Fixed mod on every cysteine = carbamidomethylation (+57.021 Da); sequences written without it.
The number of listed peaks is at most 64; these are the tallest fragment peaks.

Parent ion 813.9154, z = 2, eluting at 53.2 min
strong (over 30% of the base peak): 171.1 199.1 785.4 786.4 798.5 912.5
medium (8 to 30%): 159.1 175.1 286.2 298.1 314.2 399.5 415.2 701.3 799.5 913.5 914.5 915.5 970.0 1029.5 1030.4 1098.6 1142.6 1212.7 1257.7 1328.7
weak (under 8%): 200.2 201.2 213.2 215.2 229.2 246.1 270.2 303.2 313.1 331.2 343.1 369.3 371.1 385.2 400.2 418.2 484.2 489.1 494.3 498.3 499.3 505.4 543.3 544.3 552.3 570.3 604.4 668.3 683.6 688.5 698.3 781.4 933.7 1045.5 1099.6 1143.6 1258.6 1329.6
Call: VVDTNWNPPVTASAR
Match confidence: 0.99
Mods: none
Formula: C71H111N21O23
Theoretical neutral mass: 1625.8162 Da
Error: +0.0 ppm
Explained intensity: 49%
Backbone bonds with an ion: 11 of 14
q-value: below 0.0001
Source protein: Chorismate synthase (MSMEG_0887, A0QQV2)
Position in protein: 147-161
Neutral mass: 1625.816 Da
Peak assignments: immonium W = 159.1, a2+ = 171.1, y1+ = 175.1, b2+ = 199.1, y2-NH3+ = 229.2, y2+ = 246.1, a3+ = 286.2, b3+ = 314.2, b4+ = 415.2, y5+ = 505.4, y6+ = 604.4, b6-NH3+ = 698.3, y7+ = 701.3, y8-NH3+ = 781.4, y8+ = 798.5, y8+ iso1 = 799.5, y9+ = 912.5, y9+ iso1 = 913.5, y10+ = 1098.6, y10+ iso1 = 1099.6, y11+ = 1212.7

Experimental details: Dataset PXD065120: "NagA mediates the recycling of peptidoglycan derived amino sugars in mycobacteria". Species: Mycolicibacterium smegmatis. Sample conditions: material: whole cells; medium: Middlebrook 7H9; time: mid-exponential phase (OD600 0.8); genotype: nagA deletion mutant. Digestion: trypsin. Acquisition instrument: Orbitrap Fusion. Low-resolution MS/MS; allow 0.5 m/z on fragment masses.